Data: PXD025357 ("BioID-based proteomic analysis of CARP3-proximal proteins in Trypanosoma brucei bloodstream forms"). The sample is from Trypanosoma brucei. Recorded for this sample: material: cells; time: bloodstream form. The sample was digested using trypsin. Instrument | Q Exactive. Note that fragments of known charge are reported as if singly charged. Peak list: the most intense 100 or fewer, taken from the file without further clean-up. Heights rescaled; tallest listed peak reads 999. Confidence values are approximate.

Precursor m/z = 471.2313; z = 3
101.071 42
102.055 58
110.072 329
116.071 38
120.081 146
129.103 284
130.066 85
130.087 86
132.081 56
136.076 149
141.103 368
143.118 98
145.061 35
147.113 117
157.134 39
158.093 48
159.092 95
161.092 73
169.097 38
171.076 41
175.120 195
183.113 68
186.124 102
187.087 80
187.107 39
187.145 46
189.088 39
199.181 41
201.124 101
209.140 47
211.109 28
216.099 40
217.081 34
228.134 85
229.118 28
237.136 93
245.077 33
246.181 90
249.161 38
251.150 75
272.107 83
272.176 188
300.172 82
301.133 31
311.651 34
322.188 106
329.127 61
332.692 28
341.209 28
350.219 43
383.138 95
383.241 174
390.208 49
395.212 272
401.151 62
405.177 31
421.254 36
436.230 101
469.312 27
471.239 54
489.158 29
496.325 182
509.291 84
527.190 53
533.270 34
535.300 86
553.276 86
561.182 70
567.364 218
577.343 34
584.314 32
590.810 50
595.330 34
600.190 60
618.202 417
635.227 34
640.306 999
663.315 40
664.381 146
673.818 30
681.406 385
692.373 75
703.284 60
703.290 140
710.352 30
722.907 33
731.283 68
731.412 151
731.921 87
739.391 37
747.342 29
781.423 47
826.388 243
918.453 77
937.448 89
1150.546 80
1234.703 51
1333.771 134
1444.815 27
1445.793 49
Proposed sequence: C[+39.9949]KEC[+57.0215]GINALHVK
ID confidence: moderate, 75%
Observed mass: 1410.672 Da
Annotated peaks: 102.06 = immonium E | 110.07 = immonium H | 129.10 = y1-18 | 130.09 = y1-17 | 147.11 = y1 | 246.18 = y2 | 272.11 = b2 | 322.19 = int ALH | 332.69 = y6-17(2+) | 341.21 = y6(2+) | 350.22 = int LHV | 383.14 = b3-18 | 383.24 = y3 | 401.15 = b3 | 421.25 = int ALHV | 436.23 = int NALH | 496.33 = y4 | 561.18 = b4 | 567.36 = y5 | 600.19 = b5-18 | 618.20 = b5 | 664.38 = y6-17 | 681.41 = y6 | 703.29 = a6 | 731.28 = b6